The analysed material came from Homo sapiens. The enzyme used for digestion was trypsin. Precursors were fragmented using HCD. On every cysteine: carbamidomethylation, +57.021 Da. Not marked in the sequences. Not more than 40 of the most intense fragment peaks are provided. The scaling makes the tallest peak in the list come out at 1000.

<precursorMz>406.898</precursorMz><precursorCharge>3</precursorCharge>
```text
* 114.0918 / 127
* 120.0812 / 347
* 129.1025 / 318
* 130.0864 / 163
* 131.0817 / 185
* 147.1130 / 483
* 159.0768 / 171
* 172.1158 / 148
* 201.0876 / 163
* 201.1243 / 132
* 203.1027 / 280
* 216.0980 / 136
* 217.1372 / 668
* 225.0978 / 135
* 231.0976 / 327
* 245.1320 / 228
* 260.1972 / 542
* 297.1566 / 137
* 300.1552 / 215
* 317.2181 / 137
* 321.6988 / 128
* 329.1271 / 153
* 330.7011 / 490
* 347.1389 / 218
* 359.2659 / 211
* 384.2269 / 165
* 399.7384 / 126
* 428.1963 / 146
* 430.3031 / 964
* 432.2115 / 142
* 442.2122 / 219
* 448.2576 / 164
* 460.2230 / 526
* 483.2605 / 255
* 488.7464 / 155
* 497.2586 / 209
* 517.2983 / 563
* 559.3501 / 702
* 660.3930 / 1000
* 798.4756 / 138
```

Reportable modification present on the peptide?
No, nothing to report.

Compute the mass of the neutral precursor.
Neutral mass: 1217.672 Da; formula: (m/z − 1.00728) × 3.

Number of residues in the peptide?
12 amino acid residues.

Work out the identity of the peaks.
147.1130 = y1 +K, 260.1972 = y2 +L, 359.2659 = y3 +V, 430.3031 = y4 +A, 559.3501 = y5 +E, 660.3930 = y6 +T, 330.7011 = y6++, 245.1320 = b2 +ML, 460.2230 = b5 +SAG, 129.1025 = y1-H2O, 130.0864 = y1-NH3, 321.6988 = y6-H2O++, 798.4756 = y8-H2O, 399.7384 = y8-H2O++, 442.2122 = b5-H2O, 217.1372 = a2, 131.0817 = internal SA-CO, 159.0768 = internal SA, 201.0876 = internal EA, 201.1243 = internal LS, 203.1027 = internal TE-CO, 216.0980 = internal SAG, 231.0976 = internal TE, 300.1552 = internal EAV

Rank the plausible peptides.
#1 MLSAGVTEAVLK - 0.99

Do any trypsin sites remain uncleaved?
It has none.

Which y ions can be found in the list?
y1, y2, y3, y4, y5 and y6.